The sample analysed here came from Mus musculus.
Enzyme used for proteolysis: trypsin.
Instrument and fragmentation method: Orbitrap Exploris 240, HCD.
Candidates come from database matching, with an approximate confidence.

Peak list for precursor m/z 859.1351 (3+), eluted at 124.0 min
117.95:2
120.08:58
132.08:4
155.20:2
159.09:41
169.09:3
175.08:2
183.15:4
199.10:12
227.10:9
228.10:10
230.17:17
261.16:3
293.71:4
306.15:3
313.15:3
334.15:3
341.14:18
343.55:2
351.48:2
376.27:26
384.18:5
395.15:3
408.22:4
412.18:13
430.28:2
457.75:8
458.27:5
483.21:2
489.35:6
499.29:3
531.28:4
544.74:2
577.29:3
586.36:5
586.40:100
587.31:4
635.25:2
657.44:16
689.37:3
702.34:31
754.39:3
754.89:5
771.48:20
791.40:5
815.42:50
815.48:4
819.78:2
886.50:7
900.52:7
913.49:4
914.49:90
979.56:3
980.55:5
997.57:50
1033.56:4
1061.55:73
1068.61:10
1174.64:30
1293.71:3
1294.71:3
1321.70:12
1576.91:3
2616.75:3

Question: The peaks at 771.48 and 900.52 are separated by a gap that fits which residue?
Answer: The distance between the peaks is 129.04, which fits the residue mass of glutamate (E), 129.04.

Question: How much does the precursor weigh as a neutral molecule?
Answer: Using (m/z − 1.00728) × 3, the mass is 2574.383 Da.

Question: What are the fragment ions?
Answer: [(376.27, "y1"), (489.35, "y2"), (586.40, "y3"), (293.71, "y3^2"), (657.44, "y4"), (771.48, "y5"), (900.52, "y6"), (997.57, "y7"), (499.29, "y7^2"), (1068.61, "y8"), (458.27, "b1"), (587.31, "b2"), (702.34, "b3"), (815.42, "b4"), (408.22, "b4^2"), (914.49, "b5"), (457.75, "b5^2"), (1061.55, "b6"), (531.28, "b6^2"), (1174.64, "b7"), (1321.70, "b8"), (754.39, "b9^2"), (979.56, "y7-H2O"), (980.55, "y7-NH3"), (430.28, "a1"), (886.50, "a5"), (1033.56, "a6"), (1293.71, "a8"), (169.09, "internal AP"), (199.10, "internal PE-CO"), (227.10, "internal PE"), (261.16, "internal FI"), (306.15, "internal FW-CO"), (334.15, "internal FW"), (341.14, "internal PEN"), (412.18, "internal APEN"), (120.08, "imm F"), (159.09, "imm W"), (230.17, "whole tag"), (754.89, "b9^2+i"), (1294.71, "a8+i")]

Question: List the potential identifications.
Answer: (+229.16)-K(+100.02)EDLVFIFWAPENAPLK(+229.16)
Confidence: good, 90%

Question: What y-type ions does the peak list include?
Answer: y1, y2, y3, y4, y5, y6, y7 and y8.

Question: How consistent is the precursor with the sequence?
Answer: Calculated m/z 859.1453 implies an error of -11.8 ppm.